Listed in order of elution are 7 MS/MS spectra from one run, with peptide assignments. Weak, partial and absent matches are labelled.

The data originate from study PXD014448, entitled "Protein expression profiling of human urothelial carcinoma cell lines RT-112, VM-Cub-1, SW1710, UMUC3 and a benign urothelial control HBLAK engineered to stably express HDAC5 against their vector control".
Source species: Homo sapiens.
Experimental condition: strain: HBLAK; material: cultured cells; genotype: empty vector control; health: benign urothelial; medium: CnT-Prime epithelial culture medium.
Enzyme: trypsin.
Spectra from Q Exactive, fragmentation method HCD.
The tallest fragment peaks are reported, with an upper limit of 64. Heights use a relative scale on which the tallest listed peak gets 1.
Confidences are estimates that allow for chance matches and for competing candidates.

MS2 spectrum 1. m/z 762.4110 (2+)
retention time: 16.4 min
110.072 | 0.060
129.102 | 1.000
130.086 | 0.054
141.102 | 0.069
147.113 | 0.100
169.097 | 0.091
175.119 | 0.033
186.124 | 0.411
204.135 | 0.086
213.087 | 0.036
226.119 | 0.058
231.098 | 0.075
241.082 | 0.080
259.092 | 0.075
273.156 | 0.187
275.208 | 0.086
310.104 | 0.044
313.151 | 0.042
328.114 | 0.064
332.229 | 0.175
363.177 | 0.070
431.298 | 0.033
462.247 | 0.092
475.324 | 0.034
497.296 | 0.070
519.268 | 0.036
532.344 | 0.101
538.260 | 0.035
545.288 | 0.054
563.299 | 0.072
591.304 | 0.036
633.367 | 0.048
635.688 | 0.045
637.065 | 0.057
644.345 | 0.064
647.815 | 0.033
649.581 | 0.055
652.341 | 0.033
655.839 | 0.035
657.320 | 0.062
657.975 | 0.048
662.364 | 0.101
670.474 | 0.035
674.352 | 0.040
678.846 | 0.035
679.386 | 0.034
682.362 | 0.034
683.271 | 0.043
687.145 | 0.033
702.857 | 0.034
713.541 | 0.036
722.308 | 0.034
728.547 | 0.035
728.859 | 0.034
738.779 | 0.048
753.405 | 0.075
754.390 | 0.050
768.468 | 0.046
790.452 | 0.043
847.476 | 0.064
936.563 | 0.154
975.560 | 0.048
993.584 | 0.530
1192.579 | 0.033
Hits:
1. EESGKPGAHVTVK(cam)K	moderate
Neutral mass: 1522.807 Da
Interpreted peaks:
- 147.113: y1
- 332.229: y2
- 431.298: y3
- 532.344: y4
- 768.468: y6
- 993.584: y9
- 497.296: y9(2+)
- 633.367: y12(2+)
- 259.092: b2
- 129.102: y1-18
- 130.086: y1-17
- 241.082: b2-18
- 328.114: b3-18
- 538.260: b11-18(2+)
- 231.098: a2
- 753.405: precursor-18(2+)
- 226.119: PGA internal
- 273.156: SGK internal
- 363.177: PGAH internal
- 462.247: PGAHV internal
- 110.072: imm. H

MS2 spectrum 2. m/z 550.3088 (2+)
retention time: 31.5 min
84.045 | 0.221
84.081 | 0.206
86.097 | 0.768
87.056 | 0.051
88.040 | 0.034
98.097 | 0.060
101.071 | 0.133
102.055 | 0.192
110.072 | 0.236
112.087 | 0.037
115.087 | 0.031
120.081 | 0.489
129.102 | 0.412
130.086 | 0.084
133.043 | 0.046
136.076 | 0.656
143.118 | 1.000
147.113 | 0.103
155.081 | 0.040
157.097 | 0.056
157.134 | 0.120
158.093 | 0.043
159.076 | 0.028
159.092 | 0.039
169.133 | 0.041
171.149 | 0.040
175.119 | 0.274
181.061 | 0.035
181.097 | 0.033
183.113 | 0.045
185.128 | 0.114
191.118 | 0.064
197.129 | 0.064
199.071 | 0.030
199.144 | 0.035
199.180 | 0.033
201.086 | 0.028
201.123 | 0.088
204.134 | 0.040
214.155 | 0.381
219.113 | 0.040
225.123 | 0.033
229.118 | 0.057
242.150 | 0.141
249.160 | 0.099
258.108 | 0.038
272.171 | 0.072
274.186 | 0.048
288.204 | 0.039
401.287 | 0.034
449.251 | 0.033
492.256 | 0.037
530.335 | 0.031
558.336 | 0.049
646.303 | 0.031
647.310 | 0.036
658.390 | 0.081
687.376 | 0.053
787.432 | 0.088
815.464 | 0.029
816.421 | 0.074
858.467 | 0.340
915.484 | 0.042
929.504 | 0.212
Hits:
1. (cam)-LAAEQELIR	moderate
Neutral mass: 1098.603 Da
Interpreted peaks:
- 175.119: y1
- 288.204: y2
- 401.287: y3
- 530.335: y4
- 658.390: y5
- 787.432: y6
- 858.467: y7
- 929.504: y8
- 242.150: b2
- 158.093: y1-17
- 143.118: a1
- 214.155: a2
- 201.086: AE internal
- 258.108: EQ internal
- 84.045: imm. E-18
- 86.097: imm. L/I
- 101.071: imm. Q
- 102.055: imm. E
- 112.087: imm. R-17

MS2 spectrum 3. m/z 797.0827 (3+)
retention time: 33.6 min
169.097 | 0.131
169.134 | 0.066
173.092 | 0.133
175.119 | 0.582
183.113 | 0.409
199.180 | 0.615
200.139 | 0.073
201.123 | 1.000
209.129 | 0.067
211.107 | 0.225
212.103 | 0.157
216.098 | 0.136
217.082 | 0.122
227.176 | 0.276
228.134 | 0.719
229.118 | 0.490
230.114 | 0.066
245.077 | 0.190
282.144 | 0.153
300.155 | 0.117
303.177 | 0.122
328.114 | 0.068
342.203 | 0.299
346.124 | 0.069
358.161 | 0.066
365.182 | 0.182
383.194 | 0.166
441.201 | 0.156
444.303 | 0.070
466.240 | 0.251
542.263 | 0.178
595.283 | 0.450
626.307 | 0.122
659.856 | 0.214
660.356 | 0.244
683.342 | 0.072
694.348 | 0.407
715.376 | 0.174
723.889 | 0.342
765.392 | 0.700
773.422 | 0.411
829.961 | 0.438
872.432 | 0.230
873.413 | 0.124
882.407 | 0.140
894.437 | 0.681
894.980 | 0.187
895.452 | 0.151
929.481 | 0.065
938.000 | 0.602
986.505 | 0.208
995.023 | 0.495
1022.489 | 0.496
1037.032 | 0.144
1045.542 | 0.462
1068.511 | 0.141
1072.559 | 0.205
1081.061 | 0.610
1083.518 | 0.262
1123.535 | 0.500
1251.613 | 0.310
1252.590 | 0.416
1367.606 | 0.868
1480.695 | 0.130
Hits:
1. EVATNSELVQSGK(cam)SEISELRR	low
2. EVATNSELVQSGKSE(cam)ISELRR	very low
3. EVATNSELVQSGKSEISE(cam)LRR	very low
The site of the modification is ambiguous.
Neutral mass: 2388.226 Da
Interpreted peaks for the first candidate:
- 175.119: y1
- 444.303: y3
- 659.856: y11(2+)
- 723.889: y12(2+)
- 773.422: y13(2+)
- 829.961: y14(2+)
- 938.000: y16(2+)
- 995.023: y17(2+)
- 1045.542: y18(2+)
- 1081.061: y19(2+)
- 229.118: b2
- 300.155: b3
- 715.376: y12-17(2+)
- 929.481: y16-17(2+)
- 986.505: y17-17(2+)
- 1037.032: y18-17(2+)
- 211.107: b2-18
- 282.144: b3-18
- 383.194: b4-18
- 201.123: a2
- 342.203: ELV internal
- 660.356: y11(2+)+i

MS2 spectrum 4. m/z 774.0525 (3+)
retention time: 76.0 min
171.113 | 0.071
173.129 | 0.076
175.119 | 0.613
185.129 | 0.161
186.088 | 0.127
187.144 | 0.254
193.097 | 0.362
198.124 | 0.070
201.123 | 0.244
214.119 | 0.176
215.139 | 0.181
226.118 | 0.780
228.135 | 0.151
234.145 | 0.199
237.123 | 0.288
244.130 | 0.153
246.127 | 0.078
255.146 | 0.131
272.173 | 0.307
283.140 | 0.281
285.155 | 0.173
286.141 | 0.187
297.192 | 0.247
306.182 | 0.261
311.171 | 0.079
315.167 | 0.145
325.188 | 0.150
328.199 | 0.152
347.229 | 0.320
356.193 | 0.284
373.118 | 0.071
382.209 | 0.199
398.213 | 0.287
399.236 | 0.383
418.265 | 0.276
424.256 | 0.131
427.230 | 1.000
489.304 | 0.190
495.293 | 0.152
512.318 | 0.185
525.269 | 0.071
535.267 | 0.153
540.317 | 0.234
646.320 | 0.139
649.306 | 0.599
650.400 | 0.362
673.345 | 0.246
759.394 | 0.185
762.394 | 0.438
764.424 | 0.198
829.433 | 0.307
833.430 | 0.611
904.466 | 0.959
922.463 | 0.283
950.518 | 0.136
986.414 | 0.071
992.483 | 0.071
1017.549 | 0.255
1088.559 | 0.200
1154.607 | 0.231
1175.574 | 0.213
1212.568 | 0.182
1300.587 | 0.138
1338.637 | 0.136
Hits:
1. GPAVGIDLGTTYSC(cam)VGVFQH(cam)GK	very low
Neutral mass: 2319.136 Da
Interpreted peaks:
- 398.213: y3
- 673.345: y5
- 829.433: y7
- 1175.574: y10
- 1338.637: y11
- 226.118: b3
- 325.188: b4
- 382.209: b5
- 495.293: b6
- 198.124: a3
- 297.192: a4

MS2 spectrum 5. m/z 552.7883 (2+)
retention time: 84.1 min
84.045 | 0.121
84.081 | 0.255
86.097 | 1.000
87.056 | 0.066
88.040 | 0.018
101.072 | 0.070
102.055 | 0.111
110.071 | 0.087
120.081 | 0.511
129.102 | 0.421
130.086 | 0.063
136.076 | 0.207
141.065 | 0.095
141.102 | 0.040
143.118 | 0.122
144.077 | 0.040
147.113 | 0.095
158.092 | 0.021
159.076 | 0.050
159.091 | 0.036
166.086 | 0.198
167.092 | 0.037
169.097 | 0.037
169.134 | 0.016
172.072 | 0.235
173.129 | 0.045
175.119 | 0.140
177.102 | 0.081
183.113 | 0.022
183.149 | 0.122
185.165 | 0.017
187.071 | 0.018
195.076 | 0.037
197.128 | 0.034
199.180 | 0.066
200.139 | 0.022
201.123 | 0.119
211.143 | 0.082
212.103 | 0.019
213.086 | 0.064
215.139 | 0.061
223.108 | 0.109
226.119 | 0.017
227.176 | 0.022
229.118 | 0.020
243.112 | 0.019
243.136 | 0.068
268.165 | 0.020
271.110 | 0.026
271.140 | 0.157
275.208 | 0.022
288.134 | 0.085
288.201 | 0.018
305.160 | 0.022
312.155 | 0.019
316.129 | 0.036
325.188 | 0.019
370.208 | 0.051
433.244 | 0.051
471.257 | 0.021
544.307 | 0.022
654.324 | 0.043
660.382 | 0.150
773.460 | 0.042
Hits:
1. (cam)-GGVVTSNPLGF	moderate
Neutral mass: 1103.562 Da
Interpreted peaks:
- 166.086: y1
- 223.108: y2
- 433.244: y4
- 172.072: b2
- 271.140: b3
- 370.208: b4
- 471.257: b5
- 654.324: b7-18
- 87.056: a1
- 144.077: a2
- 173.129: VT-28 internal
- 183.113: VT-18 internal
- 183.149: PL-28 internal
- 201.123: VT internal
- 211.143: PL internal
- 212.103: NP internal
- 268.165: PLG internal
- 325.188: NPL internal
- 86.097: imm. L/I
- 120.081: imm. F

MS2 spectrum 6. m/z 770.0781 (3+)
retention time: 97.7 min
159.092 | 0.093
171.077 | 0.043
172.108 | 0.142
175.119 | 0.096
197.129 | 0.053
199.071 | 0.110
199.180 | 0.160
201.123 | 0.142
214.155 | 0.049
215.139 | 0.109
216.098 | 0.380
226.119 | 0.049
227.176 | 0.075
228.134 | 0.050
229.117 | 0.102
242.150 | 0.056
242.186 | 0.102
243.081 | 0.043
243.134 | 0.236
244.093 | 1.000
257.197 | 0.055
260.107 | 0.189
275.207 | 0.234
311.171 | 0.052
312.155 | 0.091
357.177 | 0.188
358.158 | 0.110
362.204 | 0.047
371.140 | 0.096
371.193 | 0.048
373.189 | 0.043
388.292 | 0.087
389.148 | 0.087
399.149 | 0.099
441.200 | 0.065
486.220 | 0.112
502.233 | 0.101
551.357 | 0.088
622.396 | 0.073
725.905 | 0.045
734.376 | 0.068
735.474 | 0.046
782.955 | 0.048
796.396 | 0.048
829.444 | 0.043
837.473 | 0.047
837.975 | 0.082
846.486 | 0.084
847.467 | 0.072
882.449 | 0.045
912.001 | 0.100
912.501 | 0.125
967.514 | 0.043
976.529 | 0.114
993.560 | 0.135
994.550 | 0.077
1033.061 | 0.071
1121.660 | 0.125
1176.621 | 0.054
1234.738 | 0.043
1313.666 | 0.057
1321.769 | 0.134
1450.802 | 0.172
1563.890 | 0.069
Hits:
1. (cam)-ADLEMQIESLKEELAYLKK	moderate
Neutral mass: 2307.212 Da
Interpreted peaks:
- 275.207: y2
- 388.292: y3
- 551.357: y4
- 622.396: y5
- 735.474: y6
- 993.560: y8
- 1121.660: y9
- 1234.738: y10
- 1321.769: y11
- 1450.802: y12
- 725.905: y12(2+)
- 1563.890: y13
- 846.486: y14(2+)
- 912.001: y15(2+)
- 976.529: y16(2+)
- 1033.061: y17(2+)
- 244.093: b2
- 357.177: b3
- 486.220: b4
- 257.197: y2-18
- 837.473: y14-18(2+)
- 837.975: y14-17(2+)
- 967.514: y16-18(2+)
- 216.098: a2
- 201.123: SL internal
- 214.155: QI-28 internal
- 215.139: LE-28 internal
- 229.117: DL internal
- 242.150: QI internal
- 242.186: LK internal
- 243.134: LE internal
- 260.107: MQ internal
- 358.158: DLE internal
- 371.140: EMQ-18 internal
- 371.193: QIE internal
- 373.189: MQI internal
- 389.148: EMQ internal
- 502.233: LEMQ internal
- 912.501: y15(2+)+i

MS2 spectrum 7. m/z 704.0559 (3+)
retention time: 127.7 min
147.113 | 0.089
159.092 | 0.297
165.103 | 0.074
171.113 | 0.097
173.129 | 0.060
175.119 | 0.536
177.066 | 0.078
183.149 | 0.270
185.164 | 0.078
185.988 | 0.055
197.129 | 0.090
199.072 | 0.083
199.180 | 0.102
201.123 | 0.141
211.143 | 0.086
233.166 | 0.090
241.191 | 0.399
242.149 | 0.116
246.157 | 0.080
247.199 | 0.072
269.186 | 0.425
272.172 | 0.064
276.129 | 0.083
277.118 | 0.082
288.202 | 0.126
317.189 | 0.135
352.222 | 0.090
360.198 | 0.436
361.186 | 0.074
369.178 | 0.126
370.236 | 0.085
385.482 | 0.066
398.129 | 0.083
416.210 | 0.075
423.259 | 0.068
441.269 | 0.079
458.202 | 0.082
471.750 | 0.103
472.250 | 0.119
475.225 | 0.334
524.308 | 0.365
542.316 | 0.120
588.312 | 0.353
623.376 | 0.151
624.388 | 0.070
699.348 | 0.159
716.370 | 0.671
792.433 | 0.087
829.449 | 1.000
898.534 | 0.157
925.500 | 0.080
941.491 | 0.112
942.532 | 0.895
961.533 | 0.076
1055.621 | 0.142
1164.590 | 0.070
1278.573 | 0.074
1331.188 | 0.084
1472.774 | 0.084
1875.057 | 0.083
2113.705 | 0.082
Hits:
1. (ac)-ILTATVDNANILLQIDNAR	high
Elemental formula: C91H156N26O31; Precursor error: +1.4 ppm; Share of listed intensity explained: 66%; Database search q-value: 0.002; Protein match: Keratin, type I cytoskeletal 17 (KRT17, Q04695); Neutral mass: 2109.146 Da
Interpreted peaks:
- 175.119: y1
- 246.157: y2
- 360.198: y3
- 475.225: y4
- 588.312: y5
- 716.370: y6
- 829.449: y7
- 942.532: y8
- 1055.621: y9
- 269.186: b2
- 370.236: b3
- 441.269: b4
- 542.316: b5
- 941.491: b9
- 458.202: y4-17
- 699.348: y6-17
- 925.500: y8-17
- 352.222: b3-18
- 423.259: b4-18
- 524.308: b5-18
- 623.376: b6-18
- 241.191: a2
- 173.129: TV-28 internal
- 201.123: TV internal
- 242.149: LQ internal